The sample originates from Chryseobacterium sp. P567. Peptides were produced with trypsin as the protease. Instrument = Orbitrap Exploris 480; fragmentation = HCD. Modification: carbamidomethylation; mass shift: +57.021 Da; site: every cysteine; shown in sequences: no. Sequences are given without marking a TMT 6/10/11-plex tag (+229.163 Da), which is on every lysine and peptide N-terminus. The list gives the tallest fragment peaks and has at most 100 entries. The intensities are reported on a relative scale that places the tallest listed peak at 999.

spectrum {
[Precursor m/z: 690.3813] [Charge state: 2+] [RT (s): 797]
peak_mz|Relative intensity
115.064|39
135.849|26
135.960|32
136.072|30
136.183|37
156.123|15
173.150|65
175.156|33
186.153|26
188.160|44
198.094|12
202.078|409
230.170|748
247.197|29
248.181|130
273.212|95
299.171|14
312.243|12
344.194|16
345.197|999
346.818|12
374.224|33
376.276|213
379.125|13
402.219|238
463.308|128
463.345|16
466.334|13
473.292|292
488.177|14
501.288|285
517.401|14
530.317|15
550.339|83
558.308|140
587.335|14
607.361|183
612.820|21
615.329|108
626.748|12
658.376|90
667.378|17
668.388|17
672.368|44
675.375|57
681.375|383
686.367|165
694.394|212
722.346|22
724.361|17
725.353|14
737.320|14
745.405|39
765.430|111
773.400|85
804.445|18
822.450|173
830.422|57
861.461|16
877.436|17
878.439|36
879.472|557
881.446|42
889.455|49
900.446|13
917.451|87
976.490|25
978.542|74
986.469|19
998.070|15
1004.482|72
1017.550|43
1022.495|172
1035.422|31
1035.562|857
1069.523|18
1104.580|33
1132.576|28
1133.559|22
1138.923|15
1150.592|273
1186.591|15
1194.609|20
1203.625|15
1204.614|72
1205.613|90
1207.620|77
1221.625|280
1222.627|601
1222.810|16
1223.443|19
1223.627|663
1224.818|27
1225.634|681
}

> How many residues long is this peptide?
Number of residues: 11.

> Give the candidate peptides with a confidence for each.
  DGVGGASGSSK	almost certain

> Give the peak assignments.
y1 (376.276) | y2 (463.308) | y3 (550.339) | y4 (607.361) | y5 (694.394) | y6 (765.430) | y7 (822.450) | y8 (879.472) | y9 (978.542) | y10 (1035.562) | b1 (345.197) | b2 (402.219) | b3 (501.288) | b4 (558.308) | b5 (615.329) | b6 (686.367) | b7 (773.400) | b8 (830.422) | b9 (917.451) | b10 (1004.482) | y7-18 (804.445) | y8-18 (861.461) | y10-18 (1017.550) | b10-18 (986.469) | a2 (374.224) | a3 (473.292) | a4 (530.317) | a5 (587.335) | a6 (658.376) | a7 (745.405) | a9 (889.455) | a10 (976.490) | prec-18^2 (681.375) | tag ion (230.170)

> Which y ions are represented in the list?
y1, y2, y3, y4, y5, y6, y7, y8, y9 and y10.

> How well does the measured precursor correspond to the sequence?
The theoretical m/z is 690.3802, which gives an error of +1.6 ppm.

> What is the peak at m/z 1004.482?
m/z 1004.482 represents b10, namely the first 10 residues (DGVGGASGSS), charge 1+.

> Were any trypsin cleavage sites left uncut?
Count: 0.